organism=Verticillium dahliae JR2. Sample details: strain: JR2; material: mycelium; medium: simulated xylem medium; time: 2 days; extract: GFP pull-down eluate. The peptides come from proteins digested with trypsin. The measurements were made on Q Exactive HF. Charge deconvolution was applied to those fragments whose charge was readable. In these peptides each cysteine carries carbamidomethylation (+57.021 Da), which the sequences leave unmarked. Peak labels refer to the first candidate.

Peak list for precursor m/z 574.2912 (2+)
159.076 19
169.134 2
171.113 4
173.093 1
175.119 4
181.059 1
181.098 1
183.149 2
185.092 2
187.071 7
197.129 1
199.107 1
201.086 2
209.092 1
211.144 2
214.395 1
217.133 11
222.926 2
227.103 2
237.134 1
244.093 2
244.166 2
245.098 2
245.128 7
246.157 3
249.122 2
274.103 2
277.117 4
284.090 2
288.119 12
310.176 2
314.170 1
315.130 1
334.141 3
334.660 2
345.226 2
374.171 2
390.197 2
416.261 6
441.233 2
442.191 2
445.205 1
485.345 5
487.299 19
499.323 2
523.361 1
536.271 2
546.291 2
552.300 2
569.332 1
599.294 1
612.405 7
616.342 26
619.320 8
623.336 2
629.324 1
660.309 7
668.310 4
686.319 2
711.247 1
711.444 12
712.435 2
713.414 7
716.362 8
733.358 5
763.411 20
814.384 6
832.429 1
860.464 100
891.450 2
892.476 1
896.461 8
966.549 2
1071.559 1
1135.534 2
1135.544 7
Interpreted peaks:
175.12,y1
246.16,y2
345.23,y3
416.26,y4
487.30,y5
616.34,y6
763.41,y7
860.46,y8
159.08,b2
288.12,b3
171.11,int AV
173.09,int EA-28
187.07,int GE
199.11,int EP-28
201.09,int EA
209.09,int EP-18
217.13,int PF-28
227.10,int EP
245.13,int PF
249.12,int FE-28
277.12,int FE
374.17,int EPF
Rank 1: TGEPFEAAVAR, near certain
Monoisotopic mass: 1146.5669 Da; Error: +0.8 ppm; Backbone bonds with an ion: 9 of 10; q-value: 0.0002; From protein: Phosphoribosylaminoimidazole-succinocarboxamide synthase (BJF96_g3707, A0A2J8C7T3)